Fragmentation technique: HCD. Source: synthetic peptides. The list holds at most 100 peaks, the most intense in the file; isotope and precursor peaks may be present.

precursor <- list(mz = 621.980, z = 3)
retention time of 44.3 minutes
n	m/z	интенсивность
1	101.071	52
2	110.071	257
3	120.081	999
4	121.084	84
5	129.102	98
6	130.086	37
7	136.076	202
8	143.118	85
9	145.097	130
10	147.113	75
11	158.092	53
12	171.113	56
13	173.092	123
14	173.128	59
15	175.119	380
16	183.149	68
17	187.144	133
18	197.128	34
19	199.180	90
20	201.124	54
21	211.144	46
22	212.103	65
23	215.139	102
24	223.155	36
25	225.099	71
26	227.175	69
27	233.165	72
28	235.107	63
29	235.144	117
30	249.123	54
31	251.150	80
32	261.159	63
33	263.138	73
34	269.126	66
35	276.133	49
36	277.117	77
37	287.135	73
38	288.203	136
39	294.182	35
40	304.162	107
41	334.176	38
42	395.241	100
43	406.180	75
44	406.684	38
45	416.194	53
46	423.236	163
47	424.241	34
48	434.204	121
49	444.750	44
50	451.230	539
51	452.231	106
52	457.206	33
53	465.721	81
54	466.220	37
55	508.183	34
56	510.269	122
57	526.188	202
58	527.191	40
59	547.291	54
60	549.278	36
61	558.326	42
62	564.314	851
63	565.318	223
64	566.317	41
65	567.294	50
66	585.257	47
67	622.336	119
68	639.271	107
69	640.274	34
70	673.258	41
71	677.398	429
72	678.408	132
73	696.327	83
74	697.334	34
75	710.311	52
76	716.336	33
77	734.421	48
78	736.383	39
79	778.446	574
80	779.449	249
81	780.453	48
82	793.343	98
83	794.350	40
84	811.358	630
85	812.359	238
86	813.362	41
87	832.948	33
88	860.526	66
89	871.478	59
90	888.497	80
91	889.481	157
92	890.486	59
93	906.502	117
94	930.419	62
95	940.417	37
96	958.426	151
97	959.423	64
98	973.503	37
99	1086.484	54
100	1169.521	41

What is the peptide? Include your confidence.
TALHSGEDFQTLLFER
Match confidence: confident

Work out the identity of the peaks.
101.071: imm(Q); 110.071: imm(H); 120.081: imm(F); 121.084: imm(F) M+1; 145.097: a2; 158.092: y1-17; 173.092: b2; 175.119: y1; 187.144: TL-28 internal; 197.128: TL-18 internal; 199.180: LL-28 internal; 215.139: TL internal; 223.155: LH-28 internal; 225.099: HS internal; 227.175: LL internal; 233.165: LF-28 internal; 249.123: FE-28 internal; 251.150: LH internal; 261.159: LF internal; 276.133: FQ internal; 277.117: FE internal; 287.135: y2-17; 304.162: y2; 395.241: a4; 406.180: b8^2+; 406.684: b8^2+ M+1; 423.236: b4; 424.241: b4 M+1; 434.204: y3-17; 444.750: y7-18^2+; 451.230: y3; 452.231: y3 M+1; 510.269: b5; 547.291: y4-17; 549.278: b6-18; 564.314: y4; 565.318: y4 M+1; 566.317: y4 M+2; 567.294: b6; 677.398: y5; 696.327: b7; 697.334: b7 M+1; 778.446: y6; 779.449: y6 M+1; 780.453: y6 M+2; 793.343: b8-18; 794.350: b8-18 M+1; 811.358: b8; 812.359: b8 M+1; 813.362: b8 M+2; 888.497: y7-18; 889.481: y7-17; 890.486: y7-17 M+1; 906.502: y7; 940.417: b9-18; 958.426: b9; 959.423: b9 M+1; 1086.484: b10; 1169.521: b11-18